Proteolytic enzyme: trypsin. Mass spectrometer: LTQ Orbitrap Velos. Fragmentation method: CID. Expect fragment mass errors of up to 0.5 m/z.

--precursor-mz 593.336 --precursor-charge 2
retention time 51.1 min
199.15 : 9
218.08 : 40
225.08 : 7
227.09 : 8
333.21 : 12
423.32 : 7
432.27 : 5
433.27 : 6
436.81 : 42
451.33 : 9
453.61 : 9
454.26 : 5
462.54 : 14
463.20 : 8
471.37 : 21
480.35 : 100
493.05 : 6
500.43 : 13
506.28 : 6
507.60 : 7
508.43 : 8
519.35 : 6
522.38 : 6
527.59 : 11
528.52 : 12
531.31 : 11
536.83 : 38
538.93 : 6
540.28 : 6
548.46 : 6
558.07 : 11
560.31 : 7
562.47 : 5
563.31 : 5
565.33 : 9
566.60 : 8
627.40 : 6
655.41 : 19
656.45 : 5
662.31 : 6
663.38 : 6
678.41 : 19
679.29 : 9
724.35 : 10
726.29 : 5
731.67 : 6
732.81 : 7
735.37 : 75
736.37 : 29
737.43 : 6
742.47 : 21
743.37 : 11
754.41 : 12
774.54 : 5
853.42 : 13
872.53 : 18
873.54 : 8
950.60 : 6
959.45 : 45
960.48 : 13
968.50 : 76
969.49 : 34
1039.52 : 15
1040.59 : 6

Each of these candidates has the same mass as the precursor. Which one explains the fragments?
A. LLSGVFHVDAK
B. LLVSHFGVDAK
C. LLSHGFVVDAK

Candidate C. Per candidate, the matched b and y ions number 13 for A, 11 for B and 19 for C.

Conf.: 99%
Fragment matches:
a2: 199.15
y2: 218.08
b2: 227.09
y3: 333.21
a4: 423.32
y4: 432.27
b4-H2O: 433.27
y8(2+): 436.81
b4: 451.33
y9-H2O(2+): 471.37
y9(2+): 480.35
y5: 531.31
y10(2+): 536.83
a6: 627.40
b6: 655.41
b6+i: 656.45
y6: 678.41
y6+i: 679.29
y7: 735.37
b7: 754.41
b8: 853.42
y8: 872.53
y8+i: 873.54
b9-H2O: 950.60
y9: 959.45
y9+i: 960.48
b9: 968.50
b9+i: 969.49
b10: 1039.52
b10+i: 1040.59